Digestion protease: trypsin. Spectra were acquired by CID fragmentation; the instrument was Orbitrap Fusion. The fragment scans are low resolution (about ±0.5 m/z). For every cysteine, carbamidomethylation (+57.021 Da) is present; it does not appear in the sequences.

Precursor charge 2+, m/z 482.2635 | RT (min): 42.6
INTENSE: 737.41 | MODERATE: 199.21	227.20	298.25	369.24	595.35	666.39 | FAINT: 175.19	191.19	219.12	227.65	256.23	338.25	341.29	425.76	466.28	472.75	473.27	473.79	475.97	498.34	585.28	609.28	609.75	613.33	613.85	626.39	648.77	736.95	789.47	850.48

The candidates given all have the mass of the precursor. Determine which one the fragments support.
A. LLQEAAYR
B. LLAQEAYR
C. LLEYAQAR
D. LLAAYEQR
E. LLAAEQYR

Choose E, LLAAEQYR. Matched b and y ions: 10 for A, 11 for B, 7 for C, 10 for D and 14 for E.

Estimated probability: 99%
Matched peaks: 175.19 y1, 338.25 y2, 466.28 y3, 595.35 y4, 666.39 y5, 737.41 y6, 850.48 y7, 425.76 y7 2+, 227.20 b2, 298.25 b3, 369.24 b4, 498.34 b5, 626.39 b6, 789.47 b7, 199.21 a2, 341.29 a4, 473.27 p-H2O 2+